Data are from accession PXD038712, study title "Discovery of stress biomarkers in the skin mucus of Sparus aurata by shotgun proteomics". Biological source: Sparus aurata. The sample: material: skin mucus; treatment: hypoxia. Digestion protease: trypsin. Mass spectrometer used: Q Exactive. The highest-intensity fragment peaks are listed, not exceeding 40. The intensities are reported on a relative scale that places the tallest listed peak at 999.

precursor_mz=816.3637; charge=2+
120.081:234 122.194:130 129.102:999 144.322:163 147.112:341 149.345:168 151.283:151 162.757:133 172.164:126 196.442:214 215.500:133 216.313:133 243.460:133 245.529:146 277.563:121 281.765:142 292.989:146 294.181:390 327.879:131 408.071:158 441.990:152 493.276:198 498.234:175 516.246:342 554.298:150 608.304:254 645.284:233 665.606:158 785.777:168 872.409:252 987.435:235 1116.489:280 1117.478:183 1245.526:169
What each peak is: y1 +K at 147.112 | y2 +F at 294.181 | y4 +AQ at 493.276 | y5 +D at 608.304 | y7 +TY at 872.409 | y8 +D at 987.435 | y9 +E at 1116.489 | y10 +E at 1245.526 | b4 at 516.246 | b5 +E at 645.284 | y1-H2O at 129.102 | b4-H2O at 498.234 | imm(F) at 120.081
Matches:
#1 (-17.03)-QFKEEDTYDAQFK (99%)
Mods: cyclisation to pyroglutamate on the N-terminus | Chemical formula: C74H102N16O26 | Calculated monoisotopic mass: 1630.7151 Da | Precursor mass error: -1.4 ppm | Matched intensity: 57% | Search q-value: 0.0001 | From protein: Serpin B6 (LOC115569722, A0A671Z2S3) | Residues: 238-250 | Organism: Sparus aurata | Neutral mass: 1630.713 Da